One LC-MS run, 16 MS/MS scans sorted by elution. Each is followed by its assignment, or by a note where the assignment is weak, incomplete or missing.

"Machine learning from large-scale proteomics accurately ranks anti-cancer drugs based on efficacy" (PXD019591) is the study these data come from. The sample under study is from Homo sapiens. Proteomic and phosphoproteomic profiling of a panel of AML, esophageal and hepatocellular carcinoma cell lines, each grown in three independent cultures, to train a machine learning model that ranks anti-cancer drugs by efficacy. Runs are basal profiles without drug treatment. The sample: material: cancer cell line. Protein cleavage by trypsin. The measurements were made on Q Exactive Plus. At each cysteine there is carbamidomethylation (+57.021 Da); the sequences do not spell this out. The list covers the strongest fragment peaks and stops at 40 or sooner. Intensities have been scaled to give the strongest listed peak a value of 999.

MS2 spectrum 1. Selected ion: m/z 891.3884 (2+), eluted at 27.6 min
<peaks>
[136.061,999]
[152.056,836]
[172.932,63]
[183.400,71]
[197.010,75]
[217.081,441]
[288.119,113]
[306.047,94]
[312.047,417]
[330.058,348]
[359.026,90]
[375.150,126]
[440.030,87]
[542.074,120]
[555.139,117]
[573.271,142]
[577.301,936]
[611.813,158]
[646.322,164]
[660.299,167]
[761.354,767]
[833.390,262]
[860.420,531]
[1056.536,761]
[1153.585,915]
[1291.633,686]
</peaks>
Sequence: SEASSS[Phospho]PPVVTSSSHSR
Confidence: fairly high
Other possibilities: n/a
Molecular formula: C68H113N22O32P; Calculated monoisotopic mass: 1780.7629 Da; Stretches of unproven order: S1-E2, S5-S6, P8-V9, S13-R17
Peak identities:
mz,ion
217.08,b2+
288.12,b3+
375.15,b4+
573.27,y5+
577.30,y11++
611.81,y12-H3PO4++
660.30,y6+
761.35,y7+
860.42,y8+
1056.54,y10+
1153.59,y11+

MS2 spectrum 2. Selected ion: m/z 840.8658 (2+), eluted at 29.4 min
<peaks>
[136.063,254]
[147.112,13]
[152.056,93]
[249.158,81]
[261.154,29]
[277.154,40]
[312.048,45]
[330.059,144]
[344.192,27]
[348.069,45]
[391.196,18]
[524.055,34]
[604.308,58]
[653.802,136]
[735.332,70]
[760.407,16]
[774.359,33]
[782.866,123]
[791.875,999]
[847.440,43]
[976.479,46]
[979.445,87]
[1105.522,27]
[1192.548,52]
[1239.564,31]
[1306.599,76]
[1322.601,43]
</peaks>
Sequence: LYNSEESRPYT[Phospho]NK
Confidence: high
Other possibilities: n/a
Molecular formula: C69H106N19O28P; Calculated monoisotopic mass: 1679.7192 Da; Stretches of unproven order: L1-Y2, S4-R8, P9-Y10
Peak identities:
mz,ion
147.11,y1+
249.16,a2+
261.15,y2+
277.15,b2+
344.19,y3-H3PO4+
391.20,b3+
604.31,y5-H3PO4+
653.80,y11-H3PO4++
735.33,y12-H3PO4++
760.41,y6-H3PO4+
791.88,precursor-H3PO4++
847.44,y7-H3PO4+
976.48,y8-H3PO4+
979.45,b8+
1105.52,y9-H3PO4+
1192.55,y10-H3PO4+
1239.56,b10+
1306.60,y11-H3PO4+
1322.60,b11-H3PO4+

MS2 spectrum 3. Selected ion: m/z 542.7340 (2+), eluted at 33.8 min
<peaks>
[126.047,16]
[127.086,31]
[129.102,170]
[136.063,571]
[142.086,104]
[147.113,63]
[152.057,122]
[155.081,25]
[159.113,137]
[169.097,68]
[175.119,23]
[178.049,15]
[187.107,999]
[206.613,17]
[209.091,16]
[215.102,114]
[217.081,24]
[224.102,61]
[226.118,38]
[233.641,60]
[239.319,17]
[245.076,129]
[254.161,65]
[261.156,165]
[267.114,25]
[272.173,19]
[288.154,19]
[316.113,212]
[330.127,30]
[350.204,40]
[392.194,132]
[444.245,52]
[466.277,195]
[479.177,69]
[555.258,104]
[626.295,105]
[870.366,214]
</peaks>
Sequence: DVDEAYMNK
Confidence: high
Other possibilities: n/a
Molecular formula: C45H69N11O18S; Calculated monoisotopic mass: 1083.4543 Da; Stretches of unproven order: D1-V2
Peak identities:
mz,ion
129.10,y1-H2O+
147.11,y1+
187.11,a2+
215.10,b2+
217.08,internal-DE-CO
245.08,internal-DE
261.16,y2+
316.11,internal-DEA
330.13,b3+
392.19,y3+
479.18,internal-DEAY
555.26,y4+
626.30,y5+
870.37,y7+

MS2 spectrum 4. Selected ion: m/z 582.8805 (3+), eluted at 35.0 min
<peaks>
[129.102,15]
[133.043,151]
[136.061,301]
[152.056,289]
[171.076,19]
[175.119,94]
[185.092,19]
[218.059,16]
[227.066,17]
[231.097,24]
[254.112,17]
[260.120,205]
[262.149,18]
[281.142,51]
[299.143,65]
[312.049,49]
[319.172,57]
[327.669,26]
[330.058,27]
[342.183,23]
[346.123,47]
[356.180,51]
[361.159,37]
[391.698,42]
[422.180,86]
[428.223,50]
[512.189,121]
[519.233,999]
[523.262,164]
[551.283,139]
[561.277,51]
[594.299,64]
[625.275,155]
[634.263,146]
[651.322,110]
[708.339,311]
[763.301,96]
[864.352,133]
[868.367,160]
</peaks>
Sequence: GS[Phospho]HTM[Oxidation]LCTEDPCSR
Confidence: low
Other possibilities: GSHT[Phospho]M[Oxidation]LCTEDPCSR (low)
Peak identities (best match):
mz,ion
133.04,imm(C(cam))
175.12,y1+
231.10,internal-TE
260.12,y4++
262.15,y2+
346.12,internal-TED
422.18,y3+
512.19,b5-H3PO4+
519.23,y4+
625.28,b6-H3PO4+
634.26,y5+
763.30,y6+
864.35,y7+

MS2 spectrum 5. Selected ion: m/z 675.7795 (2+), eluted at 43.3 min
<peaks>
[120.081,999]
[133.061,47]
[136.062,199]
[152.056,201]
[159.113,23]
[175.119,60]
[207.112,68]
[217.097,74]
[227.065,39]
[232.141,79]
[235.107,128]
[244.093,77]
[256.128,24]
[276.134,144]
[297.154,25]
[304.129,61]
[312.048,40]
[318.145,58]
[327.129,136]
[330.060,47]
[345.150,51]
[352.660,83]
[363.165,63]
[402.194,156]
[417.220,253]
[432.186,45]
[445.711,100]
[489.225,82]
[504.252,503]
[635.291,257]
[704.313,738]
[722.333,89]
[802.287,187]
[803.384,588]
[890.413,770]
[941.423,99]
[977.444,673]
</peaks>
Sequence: GAFSSVS[Phospho]MSGGAGR
Confidence: high
Other possibilities: n/a
Molecular formula: C51H84N17O22PS; Calculated monoisotopic mass: 1349.5435 Da; Stretches of unproven order: G1-F3, S5-V6, G10-A12
Peak identities:
mz,ion
120.08,imm(F)
175.12,y1+
207.11,internal-FS-CO
217.10,internal-FS-H2O
232.14,y2+
235.11,internal-FS
276.13,b3+
352.66,y8-H3PO4++
363.17,b4+
402.19,y9-H3PO4++
417.22,y5+
432.19,b5-H2O+
445.71,y10-H3PO4++
489.23,y11-H3PO4++
504.25,y6+
635.29,y7+
704.31,y8-H3PO4+
802.29,y8+
803.38,y9-H3PO4+
890.41,y10-H3PO4+
977.44,y11-H3PO4+

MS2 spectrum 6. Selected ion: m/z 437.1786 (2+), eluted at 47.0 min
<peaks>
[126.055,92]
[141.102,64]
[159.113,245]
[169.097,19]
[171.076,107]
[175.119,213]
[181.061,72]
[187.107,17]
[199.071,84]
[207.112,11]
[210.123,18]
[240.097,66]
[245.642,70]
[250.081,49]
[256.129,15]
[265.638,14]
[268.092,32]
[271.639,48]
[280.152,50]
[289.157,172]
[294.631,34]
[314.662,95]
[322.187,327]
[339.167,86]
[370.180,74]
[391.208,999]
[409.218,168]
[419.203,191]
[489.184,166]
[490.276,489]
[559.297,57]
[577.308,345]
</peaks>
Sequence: [Gln->pyro-Glu]-QSSVS[Phospho]FR
Confidence: high
Other possibilities: n/a
Molecular formula: C34H53N10O15P; Calculated monoisotopic mass: 872.3429 Da; Stretches of unproven order: Q1-S2
Peak identities:
mz,ion
159.11,internal-SV-CO
169.10,internal-SV-H2O
171.08,a2+
175.12,y1+
181.06,b2-H2O+
187.11,internal-SV
199.07,b2+
245.64,y4-H3PO4++
268.09,b3-H2O+
289.16,y5-H3PO4++
294.63,y4++
322.19,y2+
391.21,y3-H3PO4+
489.18,y3+
490.28,y4-H3PO4+
577.31,y5-H3PO4+

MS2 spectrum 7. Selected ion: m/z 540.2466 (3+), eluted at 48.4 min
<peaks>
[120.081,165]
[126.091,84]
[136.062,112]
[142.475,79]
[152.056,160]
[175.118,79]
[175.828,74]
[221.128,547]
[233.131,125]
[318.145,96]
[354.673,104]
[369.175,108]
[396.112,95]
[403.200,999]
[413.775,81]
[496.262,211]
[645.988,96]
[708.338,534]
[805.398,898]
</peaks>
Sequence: TFS[Phospho]LDAVPPDHSPR
Confidence: low
Other possibilities: T[Phospho]FSLDAVPPDHSPR (low)
Peak identities (best match):
mz,ion
120.08,imm(F)
175.12,y1+
221.13,a2+
318.15,b3-H3PO4+
354.67,y6++
396.11,internal-S[Phospho]LD
403.20,y7++
496.26,y4+
708.34,y6+
805.40,y7+

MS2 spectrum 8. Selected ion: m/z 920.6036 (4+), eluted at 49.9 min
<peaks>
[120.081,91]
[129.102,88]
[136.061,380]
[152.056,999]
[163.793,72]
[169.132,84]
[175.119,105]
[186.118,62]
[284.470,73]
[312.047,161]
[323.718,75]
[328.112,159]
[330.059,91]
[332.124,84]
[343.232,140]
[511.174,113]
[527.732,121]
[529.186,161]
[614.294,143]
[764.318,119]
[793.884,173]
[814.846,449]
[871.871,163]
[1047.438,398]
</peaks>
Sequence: DPDSNPYS[Phospho]LLDNTES[Phospho]DQTADTDASESHHSTNR
Confidence: very low
Other possibilities: DPDSNPY[Phospho]SLLDNTES[Phospho]DQTADTDASESHHSTNR (very low); DPDSNPYS[Phospho]LLDNT[Phospho]ESDQTADTDASESHHSTNR (very low); DPDSNPY[Phospho]S[Phospho]LLDNTESDQTADTDASESHHSTNR (very low)
Peak identities (best match):
mz,ion
175.12,y1+
328.11,b3+
511.17,b5-H2O+
527.73,y9++
529.19,b5+
614.29,y5+
764.32,y14++
814.85,y15++

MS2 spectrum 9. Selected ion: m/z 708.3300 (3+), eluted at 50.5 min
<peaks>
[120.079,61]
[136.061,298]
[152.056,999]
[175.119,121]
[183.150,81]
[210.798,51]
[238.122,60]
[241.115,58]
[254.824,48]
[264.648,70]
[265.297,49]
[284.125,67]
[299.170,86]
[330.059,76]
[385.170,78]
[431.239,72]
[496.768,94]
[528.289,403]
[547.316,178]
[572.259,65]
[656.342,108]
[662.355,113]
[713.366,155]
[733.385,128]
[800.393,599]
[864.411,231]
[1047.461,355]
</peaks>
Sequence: S[Phospho]SIDSQASLSGPLSGGAPGAGAR
Confidence: very low
Other possibilities: SS[Phospho]IDSQASLSGPLSGGAPGAGAR (very low); SSIDSQASLS[Phospho]GPLSGGAPGAGAR (very low); SSIDSQAS[Phospho]LSGPLSGGAPGAGAR (very low)
Peak identities (best match):
mz,ion
175.12,y1+
264.65,y6++
385.17,b4-H3PO4+
431.24,y5+
496.77,y12-H2O++
528.29,y6+
656.34,y8+
713.37,y9+
800.39,y10+

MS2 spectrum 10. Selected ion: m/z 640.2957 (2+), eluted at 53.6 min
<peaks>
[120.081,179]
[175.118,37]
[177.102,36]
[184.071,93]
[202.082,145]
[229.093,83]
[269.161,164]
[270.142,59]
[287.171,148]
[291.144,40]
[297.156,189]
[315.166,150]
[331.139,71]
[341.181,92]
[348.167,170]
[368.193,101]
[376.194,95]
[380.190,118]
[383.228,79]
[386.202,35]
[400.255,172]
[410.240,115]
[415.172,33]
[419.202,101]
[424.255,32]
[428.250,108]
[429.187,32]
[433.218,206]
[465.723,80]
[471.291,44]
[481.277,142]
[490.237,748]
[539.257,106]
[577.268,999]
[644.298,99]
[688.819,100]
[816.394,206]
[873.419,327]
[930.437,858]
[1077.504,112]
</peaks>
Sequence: KPT[Phospho]GLVT[Phospho]FTR
Confidence: medium
Other possibilities: KPT[Phospho]GLVTFT[Phospho]R (very low)
Peak identities (best match):
mz,ion
120.08,imm(F)
175.12,y1+
380.19,b7-H3PO4++
429.19,b7++
577.27,b5+
816.39,y6+
873.42,y7+

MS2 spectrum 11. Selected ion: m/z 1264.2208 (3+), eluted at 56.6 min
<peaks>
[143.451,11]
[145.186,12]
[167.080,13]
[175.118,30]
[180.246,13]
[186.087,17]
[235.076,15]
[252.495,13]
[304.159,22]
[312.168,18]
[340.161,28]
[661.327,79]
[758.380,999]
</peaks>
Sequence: GQPGNAYDGAGQPSAAYLSM[Oxidation]SQGAVANANST[Phospho]PPPYER
Confidence: very low
Other possibilities: GQPGNAYDGAGQPSAAYLSM[Oxidation]SQGAVANANS[Phospho]TPPPYER (very low); GQPGNAY[Phospho]DGAGQPSAAYLSM[Oxidation]SQGAVANANSTPPPYER (very low); GQPGNAYDGAGQPSAAY[Phospho]LSM[Oxidation]SQGAVANANSTPPPYER (very low)
Peak identities (best match):
mz,ion
175.12,y1+
186.09,b2+
235.08,internal-SM[Oxidation]
304.16,y2+
340.16,b4+
661.33,y5+
758.38,y6+

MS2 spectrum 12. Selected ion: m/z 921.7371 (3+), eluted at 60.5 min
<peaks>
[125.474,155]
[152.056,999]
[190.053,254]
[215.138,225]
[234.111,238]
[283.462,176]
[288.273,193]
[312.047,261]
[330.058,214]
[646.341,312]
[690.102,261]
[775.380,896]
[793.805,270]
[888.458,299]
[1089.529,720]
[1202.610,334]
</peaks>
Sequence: M[Oxidation]TNNEDSLS[Phospho]PTSSTLSNLELDAAEK
Confidence: very low
Other possibilities: M[Oxidation]TNNEDSLSPTS[Phospho]STLSNLELDAAEK (very low); M[Oxidation]TNNEDS[Phospho]LSPTSSTLSNLELDAAEK (very low)
Peak identities (best match):
mz,ion
215.14,internal-TL
646.34,y6+
775.38,y7+
888.46,y8+
1089.53,y10+
1202.61,y11+

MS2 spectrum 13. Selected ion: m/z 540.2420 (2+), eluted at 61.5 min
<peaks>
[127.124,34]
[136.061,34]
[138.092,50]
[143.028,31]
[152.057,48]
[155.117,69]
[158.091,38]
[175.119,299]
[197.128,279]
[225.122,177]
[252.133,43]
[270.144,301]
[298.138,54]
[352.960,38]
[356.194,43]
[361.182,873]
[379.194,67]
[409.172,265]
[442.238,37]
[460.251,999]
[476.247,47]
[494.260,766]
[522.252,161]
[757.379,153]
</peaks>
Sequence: [Gln->pyro-Glu]-QLDS[Phospho]IVGER
Confidence: high
Other possibilities: n/a
Molecular formula: C42H71N12O19P; Calculated monoisotopic mass: 1078.4696 Da; Stretches of unproven order: Q1-L2, D3-I5, G7-E8
Peak identities:
mz,ion
158.09,y1-NH3+
175.12,y1+
197.13,a2+
225.12,b2+
361.18,y3+
379.19,y7-H3PO4++
409.17,b4-H3PO4+
442.24,y4-H2O+
460.25,y4+
522.25,b5-H3PO4+
757.38,y7-H3PO4+

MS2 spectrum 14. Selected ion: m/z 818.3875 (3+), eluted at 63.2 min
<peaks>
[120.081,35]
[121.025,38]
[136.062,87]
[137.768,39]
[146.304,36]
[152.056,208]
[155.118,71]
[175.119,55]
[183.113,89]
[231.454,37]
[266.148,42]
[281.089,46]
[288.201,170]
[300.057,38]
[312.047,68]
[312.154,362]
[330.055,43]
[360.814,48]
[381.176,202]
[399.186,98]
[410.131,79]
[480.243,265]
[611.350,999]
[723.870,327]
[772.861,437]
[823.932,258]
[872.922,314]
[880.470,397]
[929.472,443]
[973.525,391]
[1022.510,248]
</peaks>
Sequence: S[Phospho]LESVLSLGPRPTGGGSS[Phospho]PPEIR
Confidence: medium
Other possibilities: S[Phospho]LESVLSLGPRPTGGGS[Phospho]SPPEIR (very low)
Peak identities (best match):
mz,ion
175.12,y1+
183.11,b2-H3PO4+
281.09,b2+
288.20,y2+
312.15,b3-H3PO4+
399.19,b4-H3PO4+
410.13,b3+
611.35,y5+
723.87,y15-H3PO4++
772.86,y15++
823.93,y17-H3PO4++
872.92,y17++
880.47,y18-H3PO4++
973.53,y20-H3PO4++
1022.51,y20++

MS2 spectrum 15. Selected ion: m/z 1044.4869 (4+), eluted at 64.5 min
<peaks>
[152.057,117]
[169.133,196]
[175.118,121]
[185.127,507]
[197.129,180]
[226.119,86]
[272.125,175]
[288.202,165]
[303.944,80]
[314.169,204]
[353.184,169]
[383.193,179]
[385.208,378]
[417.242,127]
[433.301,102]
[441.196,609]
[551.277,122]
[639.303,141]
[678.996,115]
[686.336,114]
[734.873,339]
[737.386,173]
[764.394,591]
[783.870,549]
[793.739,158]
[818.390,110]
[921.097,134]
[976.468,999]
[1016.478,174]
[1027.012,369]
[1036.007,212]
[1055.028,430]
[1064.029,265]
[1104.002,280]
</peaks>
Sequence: LAEAPSPAPTPSPTPVEDLGPQTSTS[Phospho]PGRLS[Phospho]PDFAEELR
Confidence: very low
Other possibilities: LAEAPSPAPTPSPT[Phospho]PVEDLGPQTSTSPGRLS[Phospho]PDFAEELR (very low); LAEAPSPAPTPS[Phospho]PTPVEDLGPQTSTSPGRLS[Phospho]PDFAEELR (very low); LAEAPSPAPT[Phospho]PSPTPVEDLGPQTSTSPGRLS[Phospho]PDFAEELR (very low)
Peak identities (best match):
mz,ion
169.13,internal-PV-CO
175.12,y1+
185.13,b2+
197.13,internal-PV
226.12,internal-PQ
272.13,internal-AEA
288.20,y2+
314.17,b3+
383.19,internal-PTPS
385.21,b4+
417.24,y3+
441.20,internal-PVED
551.28,b6-H2O+
734.87,y13-H3PO4++
737.39,b8+
764.39,y6+
783.87,y13++
818.39,y14-H3PO4++
976.47,y8+
1104.00,y20-H3PO4++

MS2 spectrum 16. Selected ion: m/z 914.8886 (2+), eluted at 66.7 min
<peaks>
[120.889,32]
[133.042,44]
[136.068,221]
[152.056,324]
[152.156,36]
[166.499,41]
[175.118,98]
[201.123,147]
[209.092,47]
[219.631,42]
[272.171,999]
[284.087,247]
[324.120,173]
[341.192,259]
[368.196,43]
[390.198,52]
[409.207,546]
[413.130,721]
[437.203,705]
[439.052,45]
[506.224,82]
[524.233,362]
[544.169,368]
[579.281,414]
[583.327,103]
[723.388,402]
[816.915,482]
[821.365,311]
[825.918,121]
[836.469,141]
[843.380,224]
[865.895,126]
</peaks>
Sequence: [Gln->pyro-Glu]-QPDISCILGT[Phospho]GGKS[Phospho]PR
Confidence: high
Other possibilities: n/a
Molecular formula: C70H119N21O30P2S; Calculated monoisotopic mass: 1827.7628 Da; Stretches of unproven order: Q1-P2, C6-S14
Peak identities:
mz,ion
133.04,imm(C(cam))
175.12,y1+
201.12,internal-IS
209.09,b2+
272.17,y2+
324.12,b3+
341.19,y3-H3PO4+
409.21,a4+
437.20,b4+
506.22,b5-H2O+
524.23,b5+
583.33,y6-H3PO4+
821.37,y8-H3PO4+
865.90,precursor-H3PO4++